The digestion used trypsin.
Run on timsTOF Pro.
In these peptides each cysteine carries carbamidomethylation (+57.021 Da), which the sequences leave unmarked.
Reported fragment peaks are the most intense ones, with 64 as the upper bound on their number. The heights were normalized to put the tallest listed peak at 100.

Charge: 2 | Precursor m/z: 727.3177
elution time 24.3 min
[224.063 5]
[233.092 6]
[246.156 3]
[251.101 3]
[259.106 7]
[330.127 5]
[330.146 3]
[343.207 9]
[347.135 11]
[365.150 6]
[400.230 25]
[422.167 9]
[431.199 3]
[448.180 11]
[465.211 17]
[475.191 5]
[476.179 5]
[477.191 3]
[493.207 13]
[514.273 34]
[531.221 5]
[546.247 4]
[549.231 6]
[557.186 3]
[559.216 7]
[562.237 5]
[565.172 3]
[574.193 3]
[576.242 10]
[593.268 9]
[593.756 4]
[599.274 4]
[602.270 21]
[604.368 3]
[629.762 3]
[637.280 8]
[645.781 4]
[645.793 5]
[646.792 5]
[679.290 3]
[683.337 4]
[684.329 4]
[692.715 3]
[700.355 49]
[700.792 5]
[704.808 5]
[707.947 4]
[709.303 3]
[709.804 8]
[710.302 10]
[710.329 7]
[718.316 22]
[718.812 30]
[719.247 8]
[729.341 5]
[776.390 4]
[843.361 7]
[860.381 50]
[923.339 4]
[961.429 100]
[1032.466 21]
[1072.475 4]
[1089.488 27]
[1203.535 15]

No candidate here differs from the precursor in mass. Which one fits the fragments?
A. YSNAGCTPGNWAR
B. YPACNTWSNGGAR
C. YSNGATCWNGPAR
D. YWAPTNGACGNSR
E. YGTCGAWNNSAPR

C; YSNGATCWNGPAR.

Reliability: high
Annotated peaks: b2-H2O 233.092, y2 246.156, b2 251.101, y3 343.207, b3-H2O 347.135, b3 365.150, y4 400.230, b4 422.167, a5 465.211, b5-H2O 475.191, b5-NH3 476.179, b5 493.207, y5 514.273, b6-H2O 576.242, y11-H2O++ 593.268, y11-NH3++ 593.756, y11++ 602.270, y12-NH3++ 637.280, y12++ 645.781, y6 700.355, parent-H2O++ 718.316, parent-NH3++ 718.812, y7-NH3 843.361, y7 860.381, b8-NH3 923.339, y8 961.429, y9 1032.466, y10-NH3 1072.475, y10 1089.488, y11 1203.535